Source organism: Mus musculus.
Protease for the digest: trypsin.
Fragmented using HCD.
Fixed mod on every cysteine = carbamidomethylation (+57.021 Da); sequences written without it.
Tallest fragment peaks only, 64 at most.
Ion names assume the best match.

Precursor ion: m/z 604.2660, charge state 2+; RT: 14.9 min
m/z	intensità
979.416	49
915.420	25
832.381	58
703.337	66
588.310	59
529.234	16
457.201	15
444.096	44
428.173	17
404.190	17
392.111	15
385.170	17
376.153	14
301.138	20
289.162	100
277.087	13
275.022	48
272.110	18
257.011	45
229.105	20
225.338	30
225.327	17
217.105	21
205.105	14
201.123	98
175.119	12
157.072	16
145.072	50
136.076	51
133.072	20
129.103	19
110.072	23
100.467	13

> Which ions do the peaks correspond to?
175.119  y1
289.162  y2
404.190  y3
588.310  y5
703.337  y6
832.381  y7
979.416  y8
376.153  b3
915.420  y8-CH4SO
201.123  a2
277.087  internal M(+15.99)E
392.111  internal M(+15.99)ED

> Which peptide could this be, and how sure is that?
DIM(+15.99)EDAIDNR (prob. 99%)

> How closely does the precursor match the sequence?
Theoretical m/z = 604.2666, thus error = -1.0 ppm.